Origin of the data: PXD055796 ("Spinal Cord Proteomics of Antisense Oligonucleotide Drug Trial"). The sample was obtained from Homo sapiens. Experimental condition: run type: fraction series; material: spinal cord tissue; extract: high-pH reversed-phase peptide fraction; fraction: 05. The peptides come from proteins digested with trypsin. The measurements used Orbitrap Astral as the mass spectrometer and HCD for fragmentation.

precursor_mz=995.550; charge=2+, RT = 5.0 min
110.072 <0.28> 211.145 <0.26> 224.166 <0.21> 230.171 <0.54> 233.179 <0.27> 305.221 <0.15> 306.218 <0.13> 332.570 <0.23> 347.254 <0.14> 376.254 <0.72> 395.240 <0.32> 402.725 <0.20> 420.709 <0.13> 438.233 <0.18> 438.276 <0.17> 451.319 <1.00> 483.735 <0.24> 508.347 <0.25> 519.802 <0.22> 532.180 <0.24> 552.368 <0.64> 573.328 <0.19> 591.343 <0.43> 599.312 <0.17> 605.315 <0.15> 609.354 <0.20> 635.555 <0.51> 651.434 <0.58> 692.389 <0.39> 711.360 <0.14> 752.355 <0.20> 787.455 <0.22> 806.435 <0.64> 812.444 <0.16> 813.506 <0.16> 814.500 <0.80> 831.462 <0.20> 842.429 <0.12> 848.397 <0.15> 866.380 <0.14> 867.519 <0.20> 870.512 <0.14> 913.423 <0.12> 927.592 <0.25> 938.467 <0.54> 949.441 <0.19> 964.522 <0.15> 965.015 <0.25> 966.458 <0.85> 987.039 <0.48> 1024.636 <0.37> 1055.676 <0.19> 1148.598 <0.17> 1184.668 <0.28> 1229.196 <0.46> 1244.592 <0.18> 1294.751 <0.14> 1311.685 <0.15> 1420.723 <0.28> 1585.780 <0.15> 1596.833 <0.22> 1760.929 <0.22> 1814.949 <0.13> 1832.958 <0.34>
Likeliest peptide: [TMTpro]-ASQTNC[Carbamidomethyl]PLYVTK[TMTpro] (confident)
Formula: C75[13C]14H146N18[15N]4O26S
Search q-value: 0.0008
Protein's organism: Homo sapiens
Peptide ends: one end was not made by the enzyme
Order not fixed by the main ion series: S2-Q3
Ions assigned: 211.15 = internal-PL, 376.25 = b1, 451.32 = y1, 552.37 = y2, 573.33 = b3-H2O, 591.34 = b3, 651.43 = y3, 692.39 = b4, 806.44 = b5, 814.50 = y4, 927.59 = y5, 938.47 = a6, 949.44 = b6-NH3, 966.46 = b6, 987.04 = p-NH3++, 1024.64 = y6, 1184.67 = y7, 1420.72 = b10-H2O, 1596.83 = y11-H2O